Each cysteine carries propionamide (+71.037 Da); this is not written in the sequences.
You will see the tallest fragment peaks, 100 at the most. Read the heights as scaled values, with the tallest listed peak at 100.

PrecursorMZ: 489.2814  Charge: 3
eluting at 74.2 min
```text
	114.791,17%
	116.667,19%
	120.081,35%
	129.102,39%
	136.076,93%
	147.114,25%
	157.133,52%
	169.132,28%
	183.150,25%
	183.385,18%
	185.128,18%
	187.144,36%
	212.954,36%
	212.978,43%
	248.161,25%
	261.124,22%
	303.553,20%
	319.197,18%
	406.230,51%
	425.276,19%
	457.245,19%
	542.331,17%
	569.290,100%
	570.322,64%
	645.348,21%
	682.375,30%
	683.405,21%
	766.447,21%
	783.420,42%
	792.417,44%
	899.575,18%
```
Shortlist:
* YPVPLLTIYSATK (0.99)
Mods: none
Monoisotopic mass: 1464.8228 Da
Error: -0.3 ppm
Intensity explained: 59%
Precursor neutral mass: 1464.822 Da
Fragment assignments:
y1-H2O 129.10
imm Y 136.08
y1 147.11
y2 248.16
b2 261.12
y3 319.20
y4 406.23
int. PLLT 425.28
b4 457.25
a5 542.33
y5 569.29
b5 570.32
y6 682.38
b6 683.41
b7-H2O 766.45
y7 783.42

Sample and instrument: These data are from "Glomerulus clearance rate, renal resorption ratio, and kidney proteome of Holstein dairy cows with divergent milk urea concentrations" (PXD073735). Source organism: Bos taurus. Sample details: strain: German Holstein; material: kidney cortex and medulla; medium: total mixed ration, 15% crude protein. The peptides come from proteins digested with trypsin. Source instrument: Q Exactive HF.